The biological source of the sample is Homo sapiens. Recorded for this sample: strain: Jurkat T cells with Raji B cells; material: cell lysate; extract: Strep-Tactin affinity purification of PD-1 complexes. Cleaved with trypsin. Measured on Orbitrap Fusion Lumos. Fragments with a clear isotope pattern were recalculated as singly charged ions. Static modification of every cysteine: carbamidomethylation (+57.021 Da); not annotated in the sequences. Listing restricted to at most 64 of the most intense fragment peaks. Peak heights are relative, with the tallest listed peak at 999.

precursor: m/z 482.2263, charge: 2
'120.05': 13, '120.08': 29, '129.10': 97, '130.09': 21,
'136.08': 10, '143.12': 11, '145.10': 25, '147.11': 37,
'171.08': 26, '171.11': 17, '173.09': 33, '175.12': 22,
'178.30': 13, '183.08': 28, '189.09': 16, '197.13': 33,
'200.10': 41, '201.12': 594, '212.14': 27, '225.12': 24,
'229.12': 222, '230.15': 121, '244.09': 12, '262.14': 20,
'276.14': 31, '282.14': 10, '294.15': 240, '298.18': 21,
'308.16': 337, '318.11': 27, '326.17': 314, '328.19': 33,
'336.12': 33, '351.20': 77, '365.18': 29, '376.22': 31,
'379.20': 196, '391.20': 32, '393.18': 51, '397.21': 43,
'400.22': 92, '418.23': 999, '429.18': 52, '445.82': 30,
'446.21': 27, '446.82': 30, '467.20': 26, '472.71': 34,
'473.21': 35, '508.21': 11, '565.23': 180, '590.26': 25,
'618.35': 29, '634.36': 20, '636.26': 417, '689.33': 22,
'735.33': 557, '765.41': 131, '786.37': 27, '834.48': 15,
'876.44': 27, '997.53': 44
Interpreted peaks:
- 147.11: y1
- 262.14: y2
- 393.18: y3
- 508.21: y4
- 565.23: y5
- 636.26: y6
- 735.33: y7
- 229.12: b2
- 328.19: b3
- 129.10: y1-H2O
- 130.09: y1-NH3
- 201.12: a2
- 244.09: internal AGD
Peptide matches:
#1 DIVAGDMS[+27.9949]K | 0.90
Mods: formylation on S8
Molecular formula: C39H66N10O16S
Theoretical neutral mass: 962.4379 Da
Error: +0.2 ppm
Protein match: Lymphocyte-specific protein 1 (LSP1, P33241)
Species: Homo sapiens